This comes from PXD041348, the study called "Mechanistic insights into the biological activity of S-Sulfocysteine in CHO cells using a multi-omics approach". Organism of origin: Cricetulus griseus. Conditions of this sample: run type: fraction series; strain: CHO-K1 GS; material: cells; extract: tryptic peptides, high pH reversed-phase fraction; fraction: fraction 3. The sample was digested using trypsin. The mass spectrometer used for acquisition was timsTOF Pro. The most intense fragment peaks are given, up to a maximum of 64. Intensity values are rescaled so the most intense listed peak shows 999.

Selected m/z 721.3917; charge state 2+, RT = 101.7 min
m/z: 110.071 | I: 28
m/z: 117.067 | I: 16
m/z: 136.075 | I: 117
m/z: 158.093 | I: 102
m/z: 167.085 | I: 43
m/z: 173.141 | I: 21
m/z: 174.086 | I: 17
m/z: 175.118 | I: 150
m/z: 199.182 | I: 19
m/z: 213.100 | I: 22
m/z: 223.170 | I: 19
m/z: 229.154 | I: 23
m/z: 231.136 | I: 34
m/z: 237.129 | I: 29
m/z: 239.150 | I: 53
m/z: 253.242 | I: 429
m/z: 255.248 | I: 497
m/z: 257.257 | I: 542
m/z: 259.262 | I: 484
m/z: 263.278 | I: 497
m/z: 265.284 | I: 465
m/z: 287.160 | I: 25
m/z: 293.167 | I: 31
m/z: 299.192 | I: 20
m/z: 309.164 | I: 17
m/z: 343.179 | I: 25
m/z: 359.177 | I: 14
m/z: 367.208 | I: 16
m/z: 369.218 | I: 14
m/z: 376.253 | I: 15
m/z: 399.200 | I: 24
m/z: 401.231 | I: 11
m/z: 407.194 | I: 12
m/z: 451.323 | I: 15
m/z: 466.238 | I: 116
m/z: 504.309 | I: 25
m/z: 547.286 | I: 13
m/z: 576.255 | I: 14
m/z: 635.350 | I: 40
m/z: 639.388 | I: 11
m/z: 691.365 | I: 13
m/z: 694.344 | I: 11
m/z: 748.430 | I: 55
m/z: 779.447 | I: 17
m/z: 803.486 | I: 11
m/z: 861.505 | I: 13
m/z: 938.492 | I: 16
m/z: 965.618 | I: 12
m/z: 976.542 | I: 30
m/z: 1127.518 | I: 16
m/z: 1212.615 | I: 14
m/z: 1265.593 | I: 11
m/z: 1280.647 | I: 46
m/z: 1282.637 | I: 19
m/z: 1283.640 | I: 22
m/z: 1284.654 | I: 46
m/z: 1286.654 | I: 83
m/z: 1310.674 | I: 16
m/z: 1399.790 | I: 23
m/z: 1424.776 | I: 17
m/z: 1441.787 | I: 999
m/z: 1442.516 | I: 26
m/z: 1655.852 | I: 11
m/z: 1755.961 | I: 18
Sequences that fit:
1. [TMTpro]-AQMLLDQYR | 90%
Mods: a TMTpro tag on the N-terminus | Molecular formula: C57[13C]7H105N15[15N]2O18S | Monoisotopic mass: 1440.7720 Da | Explained intensity: 12% | Backbone bonds with an ion: 7 of 8 | Measured neutral mass: 1440.769 Da | Order not fixed by the main ion series: Q7-Y8
What each peak is: immonium Y 136.075; y1-NH3 158.093; y1 175.118; b1 376.253; y3 466.238; b2 504.309; b3 635.350; y5 694.344; b4 748.430; b5 861.505; b6 976.542